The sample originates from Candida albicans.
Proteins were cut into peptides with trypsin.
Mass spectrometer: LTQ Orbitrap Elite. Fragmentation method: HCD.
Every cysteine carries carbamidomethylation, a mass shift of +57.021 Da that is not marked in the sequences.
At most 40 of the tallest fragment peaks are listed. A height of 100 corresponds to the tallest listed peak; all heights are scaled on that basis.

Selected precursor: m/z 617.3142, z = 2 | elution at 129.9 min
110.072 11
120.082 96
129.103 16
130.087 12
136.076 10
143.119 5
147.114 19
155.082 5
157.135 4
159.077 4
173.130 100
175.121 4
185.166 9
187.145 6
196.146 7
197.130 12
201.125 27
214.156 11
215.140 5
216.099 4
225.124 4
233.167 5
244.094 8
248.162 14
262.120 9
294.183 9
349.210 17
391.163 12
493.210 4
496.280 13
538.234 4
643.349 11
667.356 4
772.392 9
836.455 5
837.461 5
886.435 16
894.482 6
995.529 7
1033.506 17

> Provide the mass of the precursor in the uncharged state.
1232.614 Da = 2 × (m/z − 1.00728).

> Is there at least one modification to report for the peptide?
None.

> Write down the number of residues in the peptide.
Residue count: 10.

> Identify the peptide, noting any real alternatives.
SLFNEFFTTK
Posterior probability: 0.99

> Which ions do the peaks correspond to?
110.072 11 ?
120.082 96 F immonium
129.103 16 y1-H2O
130.087 12 y1-NH3
136.076 10 ?
143.119 5 ?
147.114 19 y1
155.082 5 ?
157.135 4 ?
159.077 4 ?
173.130 100 a2
175.121 4 ?
185.166 9 ?
187.145 6 ?
196.146 7 ?
197.130 12 ?
201.125 27 b2
214.156 11 ?
215.140 5 ?
216.099 4 int(NE-CO)
225.124 4 ?
233.167 5 ?
244.094 8 int(NE)
248.162 14 y2
262.120 9 int(FN)
294.183 9 ?
349.210 17 y3
391.163 12 int(FNE)
493.210 4 ?
496.280 13 y4
538.234 4 int(FNEF)
643.349 11 y5
667.356 4 ?
772.392 9 y6
836.455 5 ?
837.461 5 ?
886.435 16 y7
894.482 6 ?
995.529 7 ?
1033.506 17 y8

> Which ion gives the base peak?
The ion a2 accounts for m/z 173.130: the first 2 residues (SL), charge 1+, minus CO.

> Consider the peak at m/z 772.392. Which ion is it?
The peak at m/z 772.392 is y6: the last 6 residues (EFFTTK), charge 1+.